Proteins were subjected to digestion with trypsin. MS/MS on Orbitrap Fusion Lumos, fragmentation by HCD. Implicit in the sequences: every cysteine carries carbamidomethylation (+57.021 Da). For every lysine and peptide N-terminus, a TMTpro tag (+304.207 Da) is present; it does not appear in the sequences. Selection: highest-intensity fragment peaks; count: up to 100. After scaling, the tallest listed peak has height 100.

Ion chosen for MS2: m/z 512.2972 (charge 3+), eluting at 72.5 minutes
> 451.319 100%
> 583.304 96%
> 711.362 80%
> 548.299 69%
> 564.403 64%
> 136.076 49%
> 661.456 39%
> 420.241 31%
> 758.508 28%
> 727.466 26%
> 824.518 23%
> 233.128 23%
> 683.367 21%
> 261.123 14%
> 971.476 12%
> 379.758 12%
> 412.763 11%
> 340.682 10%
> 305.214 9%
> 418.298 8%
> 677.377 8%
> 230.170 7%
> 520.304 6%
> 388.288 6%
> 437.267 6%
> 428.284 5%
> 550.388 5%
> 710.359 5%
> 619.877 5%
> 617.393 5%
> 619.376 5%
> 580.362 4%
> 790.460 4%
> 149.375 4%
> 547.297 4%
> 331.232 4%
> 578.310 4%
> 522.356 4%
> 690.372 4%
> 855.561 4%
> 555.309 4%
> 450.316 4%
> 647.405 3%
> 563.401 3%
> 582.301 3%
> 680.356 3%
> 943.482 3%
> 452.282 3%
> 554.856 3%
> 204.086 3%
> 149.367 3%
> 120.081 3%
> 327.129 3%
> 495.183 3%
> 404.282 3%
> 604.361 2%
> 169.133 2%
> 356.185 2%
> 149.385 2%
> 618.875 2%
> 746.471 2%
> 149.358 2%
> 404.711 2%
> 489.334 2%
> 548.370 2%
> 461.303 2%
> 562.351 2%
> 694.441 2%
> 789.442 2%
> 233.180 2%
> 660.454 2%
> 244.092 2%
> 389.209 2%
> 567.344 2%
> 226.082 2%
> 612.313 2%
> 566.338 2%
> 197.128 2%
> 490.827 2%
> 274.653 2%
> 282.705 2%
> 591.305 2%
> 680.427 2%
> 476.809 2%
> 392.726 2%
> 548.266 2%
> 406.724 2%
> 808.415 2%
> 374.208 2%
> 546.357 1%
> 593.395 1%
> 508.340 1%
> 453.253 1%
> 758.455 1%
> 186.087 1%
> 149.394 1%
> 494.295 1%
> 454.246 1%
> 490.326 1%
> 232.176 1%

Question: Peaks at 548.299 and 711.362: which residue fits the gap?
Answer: Subtraction gives 163.063, which matches the residue mass of tyrosine (Y) (163.063).

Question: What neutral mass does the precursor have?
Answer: The expression (m/z − 1.00728) × 3 evaluates to 1533.870 Da.

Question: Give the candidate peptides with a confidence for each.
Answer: DQYPYLK
Confidence: 99%

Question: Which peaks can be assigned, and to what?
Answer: 136.076 is imm Y, 233.128 is YP-CO internal, 261.123 is YP internal, 282.705 is y2++, 305.214 is cleaved tag, 374.208 is PYL internal, 412.763 is y4++, 420.241 is b1+, 451.319 is y1+, 494.295 is y5++, 520.304 is a2+, 548.299 is b2+, 564.403 is y2+, 683.367 is a3+, 711.362 is b3+, 727.466 is y3+, 808.415 is b4+, 824.518 is y4+, 943.482 is a5+, 971.476 is b5+

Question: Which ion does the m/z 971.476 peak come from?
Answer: m/z 971.476 = b5+; the first 5 residues (DQYPY), charge 1+.

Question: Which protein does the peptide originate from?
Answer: Perilipin-2 (PLIN2, Q99541), residues 38 to 44.

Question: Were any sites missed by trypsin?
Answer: Zero.